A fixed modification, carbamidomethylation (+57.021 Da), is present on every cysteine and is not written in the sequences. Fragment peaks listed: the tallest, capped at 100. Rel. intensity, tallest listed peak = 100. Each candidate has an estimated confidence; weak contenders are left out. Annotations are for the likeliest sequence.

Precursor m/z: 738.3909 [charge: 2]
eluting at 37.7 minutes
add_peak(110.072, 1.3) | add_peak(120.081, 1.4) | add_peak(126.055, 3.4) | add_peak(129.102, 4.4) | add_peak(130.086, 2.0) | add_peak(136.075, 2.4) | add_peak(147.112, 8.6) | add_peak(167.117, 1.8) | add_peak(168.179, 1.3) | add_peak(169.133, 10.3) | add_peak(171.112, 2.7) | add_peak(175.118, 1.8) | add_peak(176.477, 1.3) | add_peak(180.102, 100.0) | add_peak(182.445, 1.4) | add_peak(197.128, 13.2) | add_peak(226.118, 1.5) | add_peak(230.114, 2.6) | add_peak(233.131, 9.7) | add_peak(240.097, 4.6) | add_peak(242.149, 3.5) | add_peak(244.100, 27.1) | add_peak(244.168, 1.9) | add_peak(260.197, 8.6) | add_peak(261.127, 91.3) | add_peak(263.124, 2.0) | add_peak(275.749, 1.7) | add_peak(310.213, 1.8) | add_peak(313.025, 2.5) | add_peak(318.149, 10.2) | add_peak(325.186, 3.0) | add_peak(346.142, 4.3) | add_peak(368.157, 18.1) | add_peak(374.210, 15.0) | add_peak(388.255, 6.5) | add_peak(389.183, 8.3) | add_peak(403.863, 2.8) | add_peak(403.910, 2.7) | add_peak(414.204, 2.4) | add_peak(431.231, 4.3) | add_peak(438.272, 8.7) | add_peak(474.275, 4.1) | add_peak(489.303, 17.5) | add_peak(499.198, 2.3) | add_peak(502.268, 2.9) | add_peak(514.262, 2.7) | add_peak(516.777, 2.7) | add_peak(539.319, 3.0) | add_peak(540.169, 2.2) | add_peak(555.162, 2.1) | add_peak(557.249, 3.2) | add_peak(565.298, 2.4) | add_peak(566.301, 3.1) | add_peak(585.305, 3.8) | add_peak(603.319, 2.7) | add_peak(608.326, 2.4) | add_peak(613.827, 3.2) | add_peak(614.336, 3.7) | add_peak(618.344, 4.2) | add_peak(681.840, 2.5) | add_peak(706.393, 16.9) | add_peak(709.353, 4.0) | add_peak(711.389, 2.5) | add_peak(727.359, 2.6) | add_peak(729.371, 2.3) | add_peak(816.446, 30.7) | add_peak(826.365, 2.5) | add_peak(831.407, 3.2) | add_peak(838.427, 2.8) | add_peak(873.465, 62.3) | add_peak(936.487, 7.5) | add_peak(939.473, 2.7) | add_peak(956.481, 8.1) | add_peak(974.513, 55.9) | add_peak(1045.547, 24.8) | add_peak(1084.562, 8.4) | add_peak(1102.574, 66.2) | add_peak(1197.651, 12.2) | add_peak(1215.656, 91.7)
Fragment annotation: y1 (147.112) | y2 (260.197) | y3 (388.255) | y4 (489.303) | y5 (618.344) | y7 (816.446) | y8 (873.465) | y9 (974.513) | y10 (1045.547) | y11 (1102.574) | y12 (1215.656) | y12 2+ (608.326) | b2 (261.127) | b3 (374.210) | b4 (431.231) | b5 (502.268) | b6 (603.319) | y1-H2O (129.102) | y1-NH3 (130.086) | y11-H2O (1084.562) | y12-H2O (1197.651) | b2-CH4SO (197.128) | b3-CH4SO (310.213) | b5-CH4SO (438.272) | b6-CH4SO (539.319) | b6-H2O (585.305) | a2 (233.131) | a5 (474.275) | parent-CH4SO 2+ (706.393) | internal LG (171.112) | internal TQ (230.114) | internal QI (242.149) | internal M(ox)LG (318.149) | internal M(ox)LGA (389.183)
Proposed sequence: LM(ox)LGATGPTETQIK (confidence 99%)
Modifications: oxidation on M2 | Mass error: -2.0 ppm | Matched intensity: 69% | Backbone bonds with an ion: 11 of 13 | Species: Homo sapiens | Observed mass: 1474.767 Da

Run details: The sample was taken from Homo sapiens. MS/MS fragmentation: HCD.